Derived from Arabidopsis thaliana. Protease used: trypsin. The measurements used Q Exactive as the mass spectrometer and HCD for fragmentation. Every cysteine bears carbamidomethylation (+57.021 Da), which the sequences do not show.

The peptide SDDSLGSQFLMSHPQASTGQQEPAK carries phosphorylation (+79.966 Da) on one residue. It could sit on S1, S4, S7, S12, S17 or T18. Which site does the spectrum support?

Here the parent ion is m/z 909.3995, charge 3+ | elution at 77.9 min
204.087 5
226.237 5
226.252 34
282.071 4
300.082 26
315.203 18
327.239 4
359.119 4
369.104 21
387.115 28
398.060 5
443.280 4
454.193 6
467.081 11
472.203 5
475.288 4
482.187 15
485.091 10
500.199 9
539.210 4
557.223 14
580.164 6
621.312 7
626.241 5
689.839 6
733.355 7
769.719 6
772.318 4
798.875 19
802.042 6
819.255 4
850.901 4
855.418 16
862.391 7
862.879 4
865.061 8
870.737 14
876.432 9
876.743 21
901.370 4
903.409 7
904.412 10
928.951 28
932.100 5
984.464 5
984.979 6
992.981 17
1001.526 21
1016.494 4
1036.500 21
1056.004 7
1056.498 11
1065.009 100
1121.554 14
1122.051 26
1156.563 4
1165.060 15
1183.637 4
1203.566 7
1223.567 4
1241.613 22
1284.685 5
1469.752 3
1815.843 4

The modification is located at S1, i.e. S(ph)DDSLGSQFLMSHPQASTGQQEPAK. b3 at 398.060 and y22++ at 1165.060 can be explained by S1 but not by S4. The assignment to S1 agrees with y19++ at 1036.500, y20++ at 1065.009 and y22++ at 1165.060, while the assignment to S7 does not. Evidence: y17++ at 928.951, y19++ at 1036.500 and y20++ at 1065.009. Fits S1. Does not fit S12.

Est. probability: 99%
Peak annotations: 300.082 (b3-H3PO4); 315.203 (y3); 387.115 (b4-H3PO4); 398.060 (b3); 467.081 (b4-H2O); 485.091 (b4); 500.199 (b5-H3PO4); 557.223 (b6-H3PO4); 580.164 (b5-H2O); 621.312 (y12++); 689.839 (y13++); 733.355 (y14++); 772.318 (b8-H3PO4); 798.875 (y15++); 855.418 (y16++); 876.743 (precursor-H3PO4+++); 928.951 (y17++); 984.464 (y18-NH3++); 992.981 (y18++); 1016.494 (y10); 1036.500 (y19++); 1056.004 (y20-H2O++); 1056.498 (y20-NH3++); 1065.009 (y20++); 1121.554 (y21++); 1122.051 (y21++ isotope); 1156.563 (y22-NH3++); 1165.060 (y22++); 1241.613 (y12)